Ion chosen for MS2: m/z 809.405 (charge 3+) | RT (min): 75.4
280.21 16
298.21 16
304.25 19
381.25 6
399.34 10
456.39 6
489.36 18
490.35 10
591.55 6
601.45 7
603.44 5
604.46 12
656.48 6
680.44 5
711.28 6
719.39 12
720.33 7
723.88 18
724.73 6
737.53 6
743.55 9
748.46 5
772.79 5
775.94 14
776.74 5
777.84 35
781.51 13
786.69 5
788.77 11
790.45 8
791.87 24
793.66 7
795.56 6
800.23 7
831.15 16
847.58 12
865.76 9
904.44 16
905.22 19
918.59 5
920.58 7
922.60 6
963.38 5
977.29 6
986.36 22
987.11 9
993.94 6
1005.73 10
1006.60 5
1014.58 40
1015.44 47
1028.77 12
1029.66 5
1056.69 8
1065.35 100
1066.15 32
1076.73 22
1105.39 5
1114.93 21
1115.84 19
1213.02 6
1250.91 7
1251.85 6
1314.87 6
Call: TPVTGYFVDLKEASAKDDQWR [99%]
Modified residues: none | Chemical formula: C109H164N28O35 | Monoisotopic mass: 2425.1914 Da | Share of listed intensity explained: 54% | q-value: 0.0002 | Source protein: Myomesin-1 (Myom1, Q62234) | Protein positions: 1050-1070 | Precursor neutral mass: 2425.193 Da | Stretches of unproven order: L10-E12, Q19-R21
Marked peaks:
y18 2+	1065.35
y17 2+	1014.58
y16 2+	986.36
y9	1076.73
y19 2+	1114.93
y12 2+	723.88
y3	489.36
y15 2+	904.44
b3	298.21
b3-H2O	280.21
y14 2+	831.15
y20 3+	775.94
y13 2+ or b15-H2O 2+	781.51
y5	719.39
y6	847.58
y4	604.46
b4	399.34
y8	1005.73
y19 3+	743.55
b8	865.76
b15 2+	790.45
b6-H2O	601.45
y5 isotope	720.33
b5	456.39
b4-H2O	381.25
y8 isotope	1006.60
b7-H2O	748.46
y7	918.59

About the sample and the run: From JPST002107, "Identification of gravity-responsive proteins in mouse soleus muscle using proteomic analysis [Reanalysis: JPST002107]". Sampled organism(s): Mus musculus. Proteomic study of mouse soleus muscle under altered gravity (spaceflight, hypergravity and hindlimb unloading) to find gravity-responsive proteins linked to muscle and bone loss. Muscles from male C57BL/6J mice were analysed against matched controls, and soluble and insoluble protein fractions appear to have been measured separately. Proteins were digested with trypsin. The instrument in this experiment was LTQ Orbitrap Elite; ions were fragmented by CID. Expect fragment mass errors of up to 0.5 m/z.